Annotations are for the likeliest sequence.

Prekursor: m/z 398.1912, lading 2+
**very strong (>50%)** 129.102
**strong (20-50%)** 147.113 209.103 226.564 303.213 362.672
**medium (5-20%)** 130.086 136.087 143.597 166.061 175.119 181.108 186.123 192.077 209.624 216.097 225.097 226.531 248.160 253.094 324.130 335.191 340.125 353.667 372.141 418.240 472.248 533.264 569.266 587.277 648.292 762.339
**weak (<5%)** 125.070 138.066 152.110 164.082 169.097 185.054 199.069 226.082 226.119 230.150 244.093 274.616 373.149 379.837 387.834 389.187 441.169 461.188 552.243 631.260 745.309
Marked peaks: 147.11 y1, 248.16 y2, 335.19 y3, 472.25 y4, 587.28 y5, 362.67 y6++, 209.10 b2, 324.13 b3, 461.19 b4, 274.62 b5++, 129.10 y1-H2O, 130.09 y1-NH3, 230.15 y2-H2O, 569.27 y5-H2O, 353.67 y6-H2O++, 631.26 b6-H2O, 181.11 a2, 389.19 parent-H2O++, 340.13 DHS internal, 441.17 DHST internal
Candidate peptides:
- AHDHSTK	0.99
PTMs: none | Formula: C32H50N12O12 | Precursor error: +0.9 ppm | Explained intensity: 53% | Measured neutral mass: 794.368 Da

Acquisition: Species: Fomitopsis pinicola. The protein sample was treated with trypsin for digestion. Spectrometer: Orbitrap Exploris 480.